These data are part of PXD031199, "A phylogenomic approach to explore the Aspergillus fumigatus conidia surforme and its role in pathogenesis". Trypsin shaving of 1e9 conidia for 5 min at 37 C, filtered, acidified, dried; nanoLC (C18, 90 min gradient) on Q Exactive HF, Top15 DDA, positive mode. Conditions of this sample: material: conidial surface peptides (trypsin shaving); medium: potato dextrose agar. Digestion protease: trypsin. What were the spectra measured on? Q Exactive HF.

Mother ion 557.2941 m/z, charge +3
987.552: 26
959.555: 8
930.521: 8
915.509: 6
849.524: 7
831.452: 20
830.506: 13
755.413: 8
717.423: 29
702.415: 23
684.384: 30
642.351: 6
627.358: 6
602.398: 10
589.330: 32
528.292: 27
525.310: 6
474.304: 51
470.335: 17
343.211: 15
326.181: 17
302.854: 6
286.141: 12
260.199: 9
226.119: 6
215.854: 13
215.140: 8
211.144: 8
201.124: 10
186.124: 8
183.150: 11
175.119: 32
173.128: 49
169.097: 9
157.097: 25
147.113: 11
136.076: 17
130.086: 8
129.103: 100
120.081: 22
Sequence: DKAPLFNEAGVGQPAR
Estimated confidence: 90%
Explained intensity: 23%
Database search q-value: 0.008
Residues whose order the peaks leave open: D1-L5, F6-E8, G12-Q13, P14-A15
Annotation:
987.552: 26 "n/a"
959.555: 8 "n/a"
930.521: 8 "n/a"
915.509: 6 "n/a"
849.524: 7 "n/a"
831.452: 20 "n/a"
830.506: 13 "n/a"
755.413: 8 "y8"
717.423: 29 "n/a"
702.415: 23 "n/a"
684.384: 30 "y7"
642.351: 6 "n/a"
627.358: 6 "y6"
602.398: 10 "n/a"
589.330: 32 "n/a"
528.292: 27 "y5"
525.310: 6 "b5"
474.304: 51 "n/a"
470.335: 17 "n/a"
343.211: 15 "y3"
326.181: 17 "y3-NH3"
302.854: 6 "n/a"
286.141: 12 "n/a"
260.199: 9 "n/a"
226.119: 6 "b2-H2O"
215.854: 13 "n/a"
215.140: 8 "n/a"
211.144: 8 "n/a"
201.124: 10 "n/a"
186.124: 8 "n/a"
183.150: 11 "n/a"
175.119: 32 "y1"
173.128: 49 "n/a"
169.097: 9 "n/a"
157.097: 25 "n/a"
147.113: 11 "n/a"
136.076: 17 "n/a"
130.086: 8 "n/a"
129.103: 100 "n/a"
120.081: 22 "imm F"